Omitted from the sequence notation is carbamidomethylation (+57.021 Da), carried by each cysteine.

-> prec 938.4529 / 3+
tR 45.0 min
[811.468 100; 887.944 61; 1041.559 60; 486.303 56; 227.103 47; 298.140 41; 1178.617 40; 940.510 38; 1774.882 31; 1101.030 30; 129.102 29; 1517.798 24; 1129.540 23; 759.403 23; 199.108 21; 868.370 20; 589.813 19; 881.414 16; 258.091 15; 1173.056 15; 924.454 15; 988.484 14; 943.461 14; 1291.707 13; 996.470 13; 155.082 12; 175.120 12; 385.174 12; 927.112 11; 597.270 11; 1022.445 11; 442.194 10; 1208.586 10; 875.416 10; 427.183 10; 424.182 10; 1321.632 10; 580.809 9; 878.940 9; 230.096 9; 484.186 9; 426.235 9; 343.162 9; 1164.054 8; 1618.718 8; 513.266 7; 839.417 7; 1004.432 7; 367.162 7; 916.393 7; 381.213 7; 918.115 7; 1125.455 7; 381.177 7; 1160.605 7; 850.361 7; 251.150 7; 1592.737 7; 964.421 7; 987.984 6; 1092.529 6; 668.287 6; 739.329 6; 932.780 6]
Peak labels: y1 +R at 175.120, y4 +PLT at 486.303, y7 +PVE at 811.468, y8 +E at 940.510, y9 +T at 1041.559, y10 +H at 1178.617, y10^2 at 589.813, y11 +L at 1291.707, y13 +PE at 1517.798, y13^2 at 759.403, y14^2 +C at 839.417, y15 +P at 1774.882, y15^2 at 887.944, y17^2 +AE at 987.984, y19^2 +PE at 1101.030, y20^2 +G at 1129.540, y21^2 +S at 1173.056, y22^2 +A at 1208.586, y24^2 +PE at 1321.632, y24^3 at 881.414, y10-H2O at 1160.605, y10-H2O^2 at 580.809, y15-H2O^2 at 878.940, y16-H2O^2 at 943.461, y21-H2O^2 at 1164.054, b2-H2O at 251.150, b3-NH3 at 381.177, b10-NH3 at 1022.445, b15-NH3 at 1618.718, precursor-NH3^3 at 932.780, internal GP at 155.082, internal PE-CO at 199.108, internal PE at 227.103, internal PC-CO at 230.096, internal PC at 258.091, internal PEA at 298.140, internal PEAS at 385.174, internal PEAE at 427.183, internal PEASG at 442.194, internal EPCP at 484.186, internal PCPEL at 597.270, y17^2 M+1 at 988.484
Top hit: (+43.01)-KPEASGPEAEPCPELHTEPVEPLTR (99%)
Modifications: carbamylation on the N-terminus
Formula: C120H189N33O43S
Calculated monoisotopic mass: 2812.3338 Da
Error: +1.1 ppm
Intensity explained: 81%
Cleavages seen: 16 of 24
Precursor neutral mass: 2812.337 Da

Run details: Derived from Homo sapiens. Experimental condition: clinical group: histologically normal; time: adult; material: CD4+ T cells; extract: basic reversed-phase peptide fractionation; method: basic reversed-phase fractionation, LTQ Orbitrap Elite; fraction: 24. The sample was digested using trypsin. MS/MS fragmentation: HCD.